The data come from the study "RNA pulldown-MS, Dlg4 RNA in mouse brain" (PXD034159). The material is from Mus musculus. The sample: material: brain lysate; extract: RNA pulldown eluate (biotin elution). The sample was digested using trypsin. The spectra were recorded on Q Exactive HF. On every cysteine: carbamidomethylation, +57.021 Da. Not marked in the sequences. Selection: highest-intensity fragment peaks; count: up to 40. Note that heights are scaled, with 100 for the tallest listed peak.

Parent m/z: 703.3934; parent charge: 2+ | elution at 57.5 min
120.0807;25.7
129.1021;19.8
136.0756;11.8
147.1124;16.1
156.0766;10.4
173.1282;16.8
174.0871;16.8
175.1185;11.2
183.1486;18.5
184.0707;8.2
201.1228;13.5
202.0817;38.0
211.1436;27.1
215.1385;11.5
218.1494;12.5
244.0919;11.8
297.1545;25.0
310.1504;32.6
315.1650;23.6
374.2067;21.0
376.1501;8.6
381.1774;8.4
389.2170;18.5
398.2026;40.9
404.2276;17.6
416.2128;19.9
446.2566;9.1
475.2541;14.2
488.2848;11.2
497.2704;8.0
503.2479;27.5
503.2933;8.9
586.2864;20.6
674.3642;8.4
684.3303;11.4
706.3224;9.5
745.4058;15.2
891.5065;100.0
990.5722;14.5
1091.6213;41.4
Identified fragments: [(147.1124, "y1+ +K"), (218.1494, "y2+ +A"), (404.2276, "y3+ +W"), (503.2933, "y4+ +V"), (891.5065, "y7+ +PYK"), (446.2566, "y7++"), (990.5722, "y8+ +V"), (1091.6213, "y9+ +T"), (202.0817, "b2+ +NS"), (315.1650, "b3+ +I"), (416.2128, "b4+ +T"), (129.1021, "y1-H2O+"), (201.1228, "y2-NH3+"), (389.2170, "y6-NH3++"), (184.0707, "b2-H2O+"), (297.1545, "b3-H2O+"), (398.2026, "b4-H2O+"), (497.2704, "b5-H2O+"), (174.0871, "a2+"), (215.1385, "internal IT"), (488.2848, "internal VPYK"), (674.3642, "internal PYKVW"), (745.4058, "internal PYKVWA"), (136.0756, "immonium Y")]
Proposed peptides:
1. NSITVPYKVWAK (99%)
Backbone bonds with an ion: 8 of 11
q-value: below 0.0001
Observed mass: 1404.772 Da